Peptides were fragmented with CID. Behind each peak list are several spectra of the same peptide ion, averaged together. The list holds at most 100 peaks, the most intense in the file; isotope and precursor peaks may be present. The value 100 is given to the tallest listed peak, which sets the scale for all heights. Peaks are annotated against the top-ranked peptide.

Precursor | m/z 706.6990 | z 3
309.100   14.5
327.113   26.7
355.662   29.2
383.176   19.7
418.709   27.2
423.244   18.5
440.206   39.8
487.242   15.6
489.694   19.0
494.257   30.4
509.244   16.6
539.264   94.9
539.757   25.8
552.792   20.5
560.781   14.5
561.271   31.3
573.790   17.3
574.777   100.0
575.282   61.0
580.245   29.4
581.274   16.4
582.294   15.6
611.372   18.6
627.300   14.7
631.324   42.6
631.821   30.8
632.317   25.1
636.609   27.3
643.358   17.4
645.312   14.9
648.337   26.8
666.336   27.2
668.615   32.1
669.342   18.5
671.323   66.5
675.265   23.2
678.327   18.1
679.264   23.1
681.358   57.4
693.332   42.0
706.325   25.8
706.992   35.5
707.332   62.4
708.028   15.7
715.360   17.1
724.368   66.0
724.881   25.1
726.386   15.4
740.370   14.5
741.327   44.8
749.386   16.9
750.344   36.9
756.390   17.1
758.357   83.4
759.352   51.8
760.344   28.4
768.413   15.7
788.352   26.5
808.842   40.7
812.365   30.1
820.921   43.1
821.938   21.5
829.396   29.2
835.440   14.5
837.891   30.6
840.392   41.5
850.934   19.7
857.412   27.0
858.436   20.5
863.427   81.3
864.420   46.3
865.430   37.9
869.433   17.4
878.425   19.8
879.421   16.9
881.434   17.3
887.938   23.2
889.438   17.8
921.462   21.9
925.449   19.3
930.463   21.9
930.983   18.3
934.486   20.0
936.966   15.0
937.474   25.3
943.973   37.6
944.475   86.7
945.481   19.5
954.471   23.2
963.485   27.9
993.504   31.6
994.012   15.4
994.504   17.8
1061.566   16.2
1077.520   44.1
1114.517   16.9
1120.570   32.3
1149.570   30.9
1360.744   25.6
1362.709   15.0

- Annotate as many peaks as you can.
  671.323 y6, 758.357 y7, 857.412 y8, 580.245 b6, 693.332 b7, 750.344 b8, 863.427 b9, 1077.520 b11, 539.264 b11^2, 574.777 b12^2, 631.324 b13^2, 1360.744 b14, 724.368 b15^2, 943.973 b19^2, 993.504 b20^2, 740.370 y7-H2O, 741.327 y7-NH3, 840.392 y8-NH3, 944.475 b10-H2O, 715.360 b15-H2O^2, 820.921 b17-H2O^2, 878.425 b18-H2O^2, 835.440 a9, 440.206 int(PNDL), 539.757 b11^2 iso1, 575.282 b12^2 iso1, 631.821 b13^2 iso1, 632.317 b13^2 iso2, 724.881 b15^2 iso1, 759.352 y7 iso1, 760.344 y7 iso2, 864.420 b9 iso1, 865.430 b9 iso2, 945.481 b10-H2O iso1, 994.012 b20^2 iso1, 994.504 b20^2 iso2

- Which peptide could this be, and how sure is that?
  GGEAHQLGLVDALVSPNDLVN
ID confidence: 0.99